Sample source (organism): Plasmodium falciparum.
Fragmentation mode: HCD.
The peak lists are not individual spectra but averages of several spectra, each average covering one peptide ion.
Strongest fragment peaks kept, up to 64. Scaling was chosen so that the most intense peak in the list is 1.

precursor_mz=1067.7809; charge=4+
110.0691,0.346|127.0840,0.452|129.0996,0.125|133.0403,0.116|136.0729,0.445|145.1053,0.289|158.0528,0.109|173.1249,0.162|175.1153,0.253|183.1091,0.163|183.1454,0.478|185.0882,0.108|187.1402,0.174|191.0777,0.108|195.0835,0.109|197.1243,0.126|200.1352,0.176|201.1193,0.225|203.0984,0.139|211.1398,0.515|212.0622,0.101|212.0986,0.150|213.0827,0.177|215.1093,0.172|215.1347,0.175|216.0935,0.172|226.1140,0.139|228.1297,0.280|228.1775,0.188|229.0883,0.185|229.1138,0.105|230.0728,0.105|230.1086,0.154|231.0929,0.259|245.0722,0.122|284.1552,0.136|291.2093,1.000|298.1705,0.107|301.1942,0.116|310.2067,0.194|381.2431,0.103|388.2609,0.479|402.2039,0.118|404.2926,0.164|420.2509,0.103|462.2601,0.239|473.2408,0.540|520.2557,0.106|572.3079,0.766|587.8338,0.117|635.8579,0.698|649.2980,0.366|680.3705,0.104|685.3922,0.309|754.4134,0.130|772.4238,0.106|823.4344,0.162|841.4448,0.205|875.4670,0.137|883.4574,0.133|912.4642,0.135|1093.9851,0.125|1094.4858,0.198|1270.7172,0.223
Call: [iTRAQ4plex]-NNFELIDESNNNLTNININNPK[iTRAQ4plex]EEDIFLMDTSVR
Probability: 60%
Other contenders: none
Marked peaks: 175.1153 (y1) | 462.2601 (y4) | 912.4642 (y14++) | 520.2557 (b3) | 649.2980 (b4) | 875.4670 (b6) | 402.2039 (y7-H2O++) | 145.1053 (cleaved tag)